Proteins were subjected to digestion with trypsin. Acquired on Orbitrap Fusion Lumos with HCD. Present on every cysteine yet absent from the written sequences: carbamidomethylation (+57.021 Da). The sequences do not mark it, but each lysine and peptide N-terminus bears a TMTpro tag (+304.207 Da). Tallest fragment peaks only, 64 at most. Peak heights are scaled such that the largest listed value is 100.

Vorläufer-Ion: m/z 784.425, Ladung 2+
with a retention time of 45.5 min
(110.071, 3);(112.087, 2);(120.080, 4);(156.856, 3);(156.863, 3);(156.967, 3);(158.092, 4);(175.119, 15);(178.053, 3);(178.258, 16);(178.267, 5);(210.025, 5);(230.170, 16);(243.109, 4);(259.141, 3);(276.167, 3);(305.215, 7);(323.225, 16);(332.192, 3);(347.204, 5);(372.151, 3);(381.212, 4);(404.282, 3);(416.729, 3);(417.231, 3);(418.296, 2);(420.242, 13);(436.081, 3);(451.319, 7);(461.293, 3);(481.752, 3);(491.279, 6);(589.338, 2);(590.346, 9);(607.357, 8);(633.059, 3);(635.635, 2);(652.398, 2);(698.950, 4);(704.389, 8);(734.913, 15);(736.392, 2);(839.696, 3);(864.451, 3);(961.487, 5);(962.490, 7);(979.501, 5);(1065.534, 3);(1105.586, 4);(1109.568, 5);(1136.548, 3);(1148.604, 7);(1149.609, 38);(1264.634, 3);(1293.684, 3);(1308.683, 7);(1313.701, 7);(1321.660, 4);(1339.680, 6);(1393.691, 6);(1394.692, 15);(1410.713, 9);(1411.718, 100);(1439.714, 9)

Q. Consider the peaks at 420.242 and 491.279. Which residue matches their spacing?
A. Here the gap is 71.037, a match for alanine (A) with its residue mass of 71.037.

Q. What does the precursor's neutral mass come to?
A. That works out to 1566.835 Da: (m/z − 1.00728) × 2.

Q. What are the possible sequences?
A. DAVNQEFLATR
Confidence: firm

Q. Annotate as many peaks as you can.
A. y1 at 175.119 | y2 at 276.167 | y3 at 347.204 | y5 at 607.357 | y6 at 736.392 | y7 at 864.451 | y10 at 1148.604 | b1 at 420.242 | b2 at 491.279 | b3 at 590.346 | b4 at 704.389 | b6 at 961.487 | y1-NH3 at 158.092 | y2-NH3 at 259.141 | NQE internal at 372.151 | Imm-R-NH3 at 112.087 | Imm-F at 120.080 | cleaved tag at 305.215